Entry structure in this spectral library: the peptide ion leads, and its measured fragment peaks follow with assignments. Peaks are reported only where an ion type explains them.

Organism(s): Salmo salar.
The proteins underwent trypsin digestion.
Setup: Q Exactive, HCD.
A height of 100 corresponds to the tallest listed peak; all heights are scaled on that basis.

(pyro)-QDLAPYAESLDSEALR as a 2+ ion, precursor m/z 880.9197
136.076; 19 immonium Y
169.097; 3 internal-AP
173.128; 5 internal-SL-CO
175.119; 24 y1
201.123; 9 internal-SL
207.113; 3 internal-YA-CO
229.118; 8 internal-DL
233.128; 100 internal-PY-CO
235.107; 9 internal-YA
261.123; 43 internal-PY
288.119; 3 internal-AES
288.203; 8 y2
312.155; 17 a3
332.160; 41 internal-APY
340.150; 50 b3
359.239; 13 y3
383.192; 5 a4
411.187; 19 b4
461.203; 17 internal-PYAE
488.283; 4 y4
508.239; 5 b5
575.314; 25 y5
675.829; 23 y12²⁺
690.340; 17 y6
803.424; 11 y7
890.454; 38 y8
1001.487; 4 y9-H2O
1019.501; 23 y9
1090.536; 35 y10
1253.610; 13 y11
1350.649; 21 y12
Chance of being right: 95%
Could also be: (pyro)-QLDAPYAESLDSEALR (confidence 5%)

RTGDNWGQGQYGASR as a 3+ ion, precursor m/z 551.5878
101.071; 25 immonium Q
129.066; 20 internal-GA
136.075; 62 immonium Y
141.065; 13 internal-TG-H2O
158.092; 16 b3²⁺
159.078; 9 internal-TG
159.091; 100 immonium W
175.119; 23 y1
186.086; 51 internal-GQ
262.151; 14 y2
292.129; 21 internal-QY
332.163; 12 y6-H2O²⁺
333.188; 17 y3
357.153; 15 b6-NH3²⁺
385.667; 11 b7-NH3²⁺
390.207; 79 y4
394.178; 14 b7²⁺
424.702; 9 y8-H2O²⁺
430.204; 48 b4
486.716; 18 b9²⁺
542.232; 9 b10-NH3²⁺
544.245; 79 b5
553.271; 92 y5
664.300; 11 y6-NH3
681.323; 19 y6
702.327; 11 a6
721.325; 11 y7-NH3
730.325; 26 b6
738.350; 67 y7
787.346; 22 b7
849.376; 11 y8-NH3
866.400; 15 y8
906.404; 11 y9-NH3
915.395; 10 b8
923.424; 11 y9
Chance of being right: 99%

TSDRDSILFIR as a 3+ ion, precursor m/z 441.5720
112.087; 4 immonium R-NH3
120.081; 47 immonium F
158.092; 9 y1-NH3
161.091; 19 a2
175.118; 66 y1
189.086; 11 b2
218.139; 6 y3²⁺
233.164; 29 internal-LF-CO
261.159; 18 internal-LF
271.176; 20 y2-NH3
274.680; 6 y4²⁺
288.202; 34 y2
322.635; 6 b6-H2O²⁺
418.243; 9 y3-NH3
435.270; 100 y3
474.189; 6 internal-SDRD
510.302; 16 y8²⁺
531.324; 3 y4-NH3
548.354; 86 y4
567.816; 23 y9²⁺
575.238; 9 b5
611.331; 45 y10²⁺
634.278; 15 a6
644.263; 20 b6-H2O
661.436; 6 y5
662.272; 48 b6
747.360; 22 a7
757.341; 5 b7-H2O
775.355; 29 b7
863.497; 4 y7
888.438; 4 b8
Chance of being right: 99%

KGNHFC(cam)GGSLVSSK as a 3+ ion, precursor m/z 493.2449
110.071; 22 immonium H
120.081; 100 immonium F
129.102; 50 y1-H2O
130.086; 21 y1-NH3
133.043; 12 immonium C(cam)
147.113; 24 y1
169.097; 5 b2-NH3
173.129; 4 internal-SL-CO
187.107; 3 internal-VS
201.124; 3 internal-SL
210.602; 4 b4-NH3²⁺
216.134; 10 y2-H2O
219.117; 4 b4²⁺
234.145; 21 y2
275.081; 3 internal-C(cam)GG
283.140; 6 b3-NH3
292.651; 5 b5²⁺
309.132; 9 internal-GNH
315.168; 4 internal-GGSL
321.178; 31 y3
364.153; 8 b6-NH3²⁺
372.667; 4 b6²⁺
420.197; 9 b4-NH3
420.239; 13 y4
437.225; 24 b4
464.196; 5 b9-H2O²⁺
464.692; 8 b9-NH3²⁺
473.202; 7 b9²⁺
487.571; 10 prec-NH3³⁺
487.905; 10 prec-NH3³⁺ isotope
529.748; 5 b10²⁺
533.330; 5 y5
584.294; 4 b5
589.785; 5 y11²⁺
620.362; 5 y6
675.323; 4 y13²⁺
677.381; 5 y7
734.400; 24 y8
894.431; 10 y9
928.376; 4 b9-NH3
945.398; 3 b9
Chance of being right: 99%

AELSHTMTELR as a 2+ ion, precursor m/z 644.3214
102.055; 25 immonium E
110.071; 100 immonium H
173.092; 44 a2
175.119; 61 y1
201.086; 92 b2
288.202; 79 y2
326.147; 16 internal-SHT
435.218; 27 y7-H2O²⁺
444.222; 34 y7²⁺
478.733; 33 y8-H2O²⁺
487.737; 22 y8²⁺
635.316; 20 prec-H2O²⁺
649.332; 33 y5
750.377; 73 y6
887.438; 35 y7
974.470; 38 y8
Chance of being right: 99%

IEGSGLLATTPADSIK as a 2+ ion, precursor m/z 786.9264
102.055; 10 immonium E
129.102; 10 y1-H2O
145.061; 6 internal-GS
147.113; 13 y1
169.097; 6 internal-PA
199.108; 7 internal-TP
201.123; 30 internal-SI
215.139; 60 a2
243.134; 55 b2
258.145; 15 internal-SGL
260.197; 6 y2
284.124; 26 internal-PAD
284.197; 9 internal-GLL
300.155; 26 b3
315.166; 24 internal-GSGL
331.125; 9 internal-EGSG
347.228; 21 y3
371.155; 9 internal-PADS
416.215; 19 a5
426.197; 34 b5-H2O
444.207; 23 b5
462.255; 10 y4
484.236; 6 internal-PADSI
529.297; 26 a6
539.284; 19 b6-H2O
557.293; 18 b6
630.345; 100 y6
731.397; 29 y7
832.441; 64 y8
885.464; 9 y9-H2O
903.478; 100 y9
998.543; 8 y10-H2O
1016.562; 62 y10
1129.637; 7 y11
1186.670; 13 y12
Chance of being right: 99%